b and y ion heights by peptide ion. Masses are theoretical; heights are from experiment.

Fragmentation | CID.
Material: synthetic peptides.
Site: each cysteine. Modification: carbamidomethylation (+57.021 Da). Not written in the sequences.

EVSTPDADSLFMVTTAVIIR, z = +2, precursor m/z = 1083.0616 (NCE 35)
316.150 1 b3
401.287 24 y3
417.198 2 b4
500.355 20 y4
514.251 1 b5
571.393 22 y5
629.278 3 b6
632.378 1 y11++
672.440 26 y6
700.315 3 b7
733.408 4 y13++
773.488 100 y7
815.342 4 b8
826.440 1 y15++
872.556 50 y8
874.966 58 y16++
902.374 8 b9
925.490 34 y17++
969.006 26 y18++
1003.597 65 y9
1015.458 12 b10
1018.540 6 y19++
1150.665 76 y10
1162.526 7 b11
1263.749 20 y11
1293.567 5 b12
1350.781 34 y12
1392.635 14 b13
1465.808 28 y13
1493.683 4 b14
1536.845 12 y14
1594.730 2 b15
1651.872 2 y15
1665.768 4 b16
1748.925 52 y16
1764.836 8 b17
1849.973 2 y17
1877.920 4 b18
1937.005 2 y18
1991.004 4 b19

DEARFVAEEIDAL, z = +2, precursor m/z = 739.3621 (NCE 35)
245.077 1 b2
316.114 1 b3
318.166 4 y3
359.680 1 b6++
395.198 1 b7++
431.250 4 y4
459.719 1 b8++
472.215 3 b4
524.241 8 b9++
560.293 10 y5
580.783 11 b10++
617.327 11 y11++
619.283 2 b5
638.296 31 b11++
673.815 100 b12++
689.335 7 y6
718.352 19 b6
760.372 7 y7
789.389 14 b7
859.441 1 y8
918.432 25 b8
1006.509 1 y9
1047.474 19 b9
1160.558 23 b10
1162.610 1 y10
1233.647 4 y11
1275.585 8 b11
1346.622 2 b12

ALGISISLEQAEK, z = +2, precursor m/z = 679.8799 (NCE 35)
242.150 8 b3
276.155 2 y2
347.193 7 y3
355.234 12 b4
402.709 1 y7++
442.266 8 b5
459.251 1 y8++
475.251 12 y4
502.767 2 y9++
555.350 11 b6
559.309 1 y10++
587.819 12 y11++
604.294 22 y5
642.382 5 b7
644.361 3 y12++
717.378 18 y6
755.466 4 b8
804.410 78 y7
884.509 6 b9
917.494 29 y8
1004.526 100 y9
1012.567 5 b10
1083.604 4 b11
1117.610 3 y10
1174.631 17 y11
1212.647 11 b12

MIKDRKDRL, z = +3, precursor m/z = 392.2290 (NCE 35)
132.102 1 y1
245.132 8 b2
266.166 1 y4++
288.203 9 y2
322.681 2 b5++
344.217 51 y5++
373.227 11 b3
386.729 66 b6++
401.730 67 y6++
403.230 4 y3
444.242 3 b7++
465.778 100 y7++
488.254 14 b4
522.293 48 b8++
522.320 48 y8++
531.325 7 y4
644.355 1 b5
687.426 1 y5
802.453 1 y6

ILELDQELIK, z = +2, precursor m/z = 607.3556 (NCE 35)
227.175 27 b2
260.197 4 y2
356.218 17 b3
373.208 4 y6++
373.281 4 y3
469.302 11 b4
494.271 9 y8++
502.324 6 y4
550.814 15 y9++
584.329 9 b5
630.382 11 y5
712.388 3 b6
745.409 36 y6
841.430 4 b7
858.493 43 y7
954.514 11 b8
987.536 100 y8
1067.598 17 b9
1100.620 7 y9

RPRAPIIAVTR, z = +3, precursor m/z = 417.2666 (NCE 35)
127.584 1 b2++
175.119 23 y1
188.121 1 y3++
205.635 26 b3++
223.640 2 y4++
241.153 13 b4++
254.161 8 b2
276.167 7 y2
280.182 2 y5++
289.680 3 b5++
336.724 1 y6++
346.222 13 b6++
375.235 25 y3
385.250 5 y7++
402.764 55 b7++
420.769 1 y8++
438.282 37 b8++
446.272 61 y4
481.299 3 b4
487.817 46 b9++
498.819 10 y9++
538.340 22 b10++
547.346 100 y10++
559.356 43 y5
578.352 1 b5
672.440 4 y6
691.436 2 b6
769.493 19 y7
804.520 1 b7
840.530 8 y8
875.557 2 b8
974.626 1 b9
996.631 1 y9
1093.684 1 y10

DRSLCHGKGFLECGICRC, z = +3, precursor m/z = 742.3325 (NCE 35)
248.094 1 y3++
272.135 9 b2
333.147 2 y5++
335.150 11 y2
359.167 8 b3
385.174 12 b6++
413.685 15 b7++
472.251 14 b4
477.683 69 y7++
477.732 69 b8++
495.180 44 y3
506.243 22 b9++
534.225 8 y8++
579.777 40 b10++
607.759 9 y9++
608.264 17 y4
632.282 55 b5
636.270 99 y10++
636.319 99 b11++
665.286 70 y5
700.318 95 y11++
700.841 95 b12++
728.828 54 y12++
769.341 66 b6
780.856 33 b13++
797.358 26 y13++
809.367 25 b14++
825.316 100 y6
826.362 84 b7
865.909 38 b15++
877.373 16 y14++
933.915 7 y15++
945.924 6 b16++
954.359 96 y7
954.457 96 b8
977.431 25 y16++
1011.479 7 b9
1023.975 6 b17++
1055.482 4 y17++
1067.443 46 y8
1158.547 4 b10
1214.511 16 y9
1271.533 51 y10
1271.631 51 b11
1399.628 2 y11
1400.674 5 b12
1456.649 3 y12